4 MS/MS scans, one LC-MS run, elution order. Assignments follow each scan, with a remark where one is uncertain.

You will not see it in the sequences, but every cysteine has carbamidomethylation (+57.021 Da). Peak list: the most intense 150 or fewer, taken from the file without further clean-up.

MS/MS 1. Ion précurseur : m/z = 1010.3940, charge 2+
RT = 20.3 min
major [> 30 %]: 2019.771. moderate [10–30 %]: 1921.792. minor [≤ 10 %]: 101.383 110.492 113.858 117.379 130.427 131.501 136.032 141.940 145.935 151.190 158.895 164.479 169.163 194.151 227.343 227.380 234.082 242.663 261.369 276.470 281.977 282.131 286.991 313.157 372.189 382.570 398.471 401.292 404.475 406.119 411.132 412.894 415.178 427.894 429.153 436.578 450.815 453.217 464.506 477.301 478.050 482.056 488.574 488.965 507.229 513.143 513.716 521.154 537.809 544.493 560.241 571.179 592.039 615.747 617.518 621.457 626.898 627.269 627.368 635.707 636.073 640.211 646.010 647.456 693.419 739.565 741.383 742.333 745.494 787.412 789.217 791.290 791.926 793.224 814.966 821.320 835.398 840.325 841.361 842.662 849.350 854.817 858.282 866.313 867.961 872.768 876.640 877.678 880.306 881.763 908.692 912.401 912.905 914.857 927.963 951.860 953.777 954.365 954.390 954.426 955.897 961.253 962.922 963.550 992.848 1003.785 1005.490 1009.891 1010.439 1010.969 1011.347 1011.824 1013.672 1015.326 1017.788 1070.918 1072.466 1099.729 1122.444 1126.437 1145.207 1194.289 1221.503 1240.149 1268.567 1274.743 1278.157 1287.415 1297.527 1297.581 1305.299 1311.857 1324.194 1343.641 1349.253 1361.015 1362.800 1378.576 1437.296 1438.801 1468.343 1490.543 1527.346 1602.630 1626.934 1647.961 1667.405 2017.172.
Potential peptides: none found

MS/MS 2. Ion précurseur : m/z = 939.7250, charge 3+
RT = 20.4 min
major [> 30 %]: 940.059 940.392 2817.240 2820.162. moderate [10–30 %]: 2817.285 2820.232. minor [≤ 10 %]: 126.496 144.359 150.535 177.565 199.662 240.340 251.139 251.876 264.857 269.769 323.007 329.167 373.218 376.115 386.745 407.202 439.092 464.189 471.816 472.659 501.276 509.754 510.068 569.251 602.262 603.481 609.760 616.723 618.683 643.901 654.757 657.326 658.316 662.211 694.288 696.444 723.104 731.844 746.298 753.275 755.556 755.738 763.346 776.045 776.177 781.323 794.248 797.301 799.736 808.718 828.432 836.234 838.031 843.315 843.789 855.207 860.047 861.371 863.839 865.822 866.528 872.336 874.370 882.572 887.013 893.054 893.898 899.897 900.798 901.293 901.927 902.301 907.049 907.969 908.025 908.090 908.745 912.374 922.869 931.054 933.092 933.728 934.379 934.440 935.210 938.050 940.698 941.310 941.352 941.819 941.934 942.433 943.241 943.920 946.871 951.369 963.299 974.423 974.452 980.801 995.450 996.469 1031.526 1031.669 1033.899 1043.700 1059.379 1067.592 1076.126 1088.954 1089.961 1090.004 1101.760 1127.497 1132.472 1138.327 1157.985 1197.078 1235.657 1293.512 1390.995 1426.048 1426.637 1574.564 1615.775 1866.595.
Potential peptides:
- RKSEDGT[+79.9663]PAEDGT[+79.9663]PAATGGSQPPSMGR 45%
- RKS[+79.9663]EDGT[+79.9663]PAEDGTPAATGGSQPPSMGR 40%
- other 15%
Same sequence; the site is what is uncertain.
Explained peaks (top candidate):
ion	m/z
b_4 2+	251.14
b_4	501.28
y_14 2+	657.33
b_16-NH3 2+	863.84
b_16 2+	872.34
prec-H3PO4 3+	907.05
b_17 2+	922.87
prec-H2O 3+	933.73
b_8-NH3	934.38
b_18 2+	951.37
b_20-H3PO4 2+	974.42
b_25 2+	1293.51

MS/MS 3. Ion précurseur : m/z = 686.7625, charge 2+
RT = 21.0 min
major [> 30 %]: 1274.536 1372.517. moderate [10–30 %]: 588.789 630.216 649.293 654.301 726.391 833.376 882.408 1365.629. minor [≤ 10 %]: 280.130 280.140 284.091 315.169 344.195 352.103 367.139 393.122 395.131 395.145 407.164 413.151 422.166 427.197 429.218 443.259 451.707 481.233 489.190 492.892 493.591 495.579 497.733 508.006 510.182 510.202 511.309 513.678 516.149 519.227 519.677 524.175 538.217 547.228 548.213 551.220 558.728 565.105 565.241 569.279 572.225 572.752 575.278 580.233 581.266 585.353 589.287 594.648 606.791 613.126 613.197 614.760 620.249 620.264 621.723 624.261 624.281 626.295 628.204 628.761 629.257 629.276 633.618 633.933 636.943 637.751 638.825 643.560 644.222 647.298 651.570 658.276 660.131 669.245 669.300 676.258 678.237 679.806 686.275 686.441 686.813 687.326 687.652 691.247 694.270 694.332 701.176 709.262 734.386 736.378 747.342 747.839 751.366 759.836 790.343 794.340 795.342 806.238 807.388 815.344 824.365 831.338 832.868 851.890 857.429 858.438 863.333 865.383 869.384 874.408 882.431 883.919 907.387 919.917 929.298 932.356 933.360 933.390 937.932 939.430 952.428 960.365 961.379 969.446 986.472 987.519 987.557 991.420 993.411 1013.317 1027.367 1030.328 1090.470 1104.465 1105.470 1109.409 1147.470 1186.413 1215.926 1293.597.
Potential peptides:
- WRS[+79.9663]PS[+79.9663]HENSI 45%
- WRS[+79.9663]PSHENS[+79.9663]I 40%
Same sequence; the site is what is uncertain.
Explained peaks (top candidate):
ion	m/z
y_3-H2O	315.17
b_6-H3PO4 2+	407.16
b_3	510.18
b_9-H3PO4 2+	572.23
y_5-H2O	581.27
b_5-H3PO4	676.26
prec-NH3 2+	678.24
y_7	863.33
y_8-H3PO4	932.36
y_8-NH3	1013.32
y_8	1030.33
y_9	1186.41
prec	1372.52

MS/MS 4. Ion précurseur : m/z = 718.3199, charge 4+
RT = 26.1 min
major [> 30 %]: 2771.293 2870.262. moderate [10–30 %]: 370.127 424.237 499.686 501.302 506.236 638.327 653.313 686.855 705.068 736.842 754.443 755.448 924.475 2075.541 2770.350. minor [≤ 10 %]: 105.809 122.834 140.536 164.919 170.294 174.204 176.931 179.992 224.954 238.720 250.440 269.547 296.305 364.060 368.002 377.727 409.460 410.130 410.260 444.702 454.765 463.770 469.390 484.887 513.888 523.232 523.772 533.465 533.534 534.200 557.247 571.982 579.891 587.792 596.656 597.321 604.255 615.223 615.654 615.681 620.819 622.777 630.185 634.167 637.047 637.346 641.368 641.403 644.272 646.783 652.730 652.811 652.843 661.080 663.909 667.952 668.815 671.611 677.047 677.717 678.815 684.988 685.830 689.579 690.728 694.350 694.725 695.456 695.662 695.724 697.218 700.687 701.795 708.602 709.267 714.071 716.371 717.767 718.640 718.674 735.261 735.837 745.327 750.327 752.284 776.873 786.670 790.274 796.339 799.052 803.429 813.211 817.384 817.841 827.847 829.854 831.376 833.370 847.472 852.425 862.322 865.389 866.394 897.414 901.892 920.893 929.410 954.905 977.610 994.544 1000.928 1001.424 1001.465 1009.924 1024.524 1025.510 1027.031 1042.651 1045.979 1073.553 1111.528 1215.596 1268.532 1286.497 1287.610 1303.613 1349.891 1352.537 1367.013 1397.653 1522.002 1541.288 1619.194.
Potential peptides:
- HIKEEPLS[+79.9663]EEEPCTSTAIAS[+79.9663]PEKK 75%
- HIKEEPLSEEEPCT[+79.9663]STAIAS[+79.9663]PEKK 10%
- other 15%
Same sequence; the site is what is uncertain.
Explained peaks (top candidate):
ion	m/z
y_7-H3PO4 2+	377.73
b_7 2+	424.24
y_9-H3PO4 2+	463.77
y_4	501.30
b_10-H3PO4 2+	587.79
y_6-H3PO4	641.37
prec-NH3 4+	714.07
b_6-H2O	716.37
y_19 3+	745.33
y_7-H3PO4	754.44
y_7-H3PO4 isotope	755.45
b_13 2+	829.85
b_14-H3PO4 2+	831.38
b_7	847.47
y_7	852.43
b_17-H2O 2+	1000.93
b_17-H2O 2+ isotope	1001.42
b_17 2+	1009.92
y_9	1024.52
y_10	1111.53
b_11-H3PO4	1303.61
prec	2870.26

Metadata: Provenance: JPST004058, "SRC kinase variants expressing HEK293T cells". Sample species: Homo sapiens. HEK293T cells expressing GFP-fused SRC kinase domain variants were compared with GFP-only control cells. Phosphopeptides were enriched and analysed by phosphoproteomics to study the effects of the variants. The sample: strain: HEK293T; material: cell lysate; extract: TiO2 phosphopeptide enrichment. enzyme=trypsin.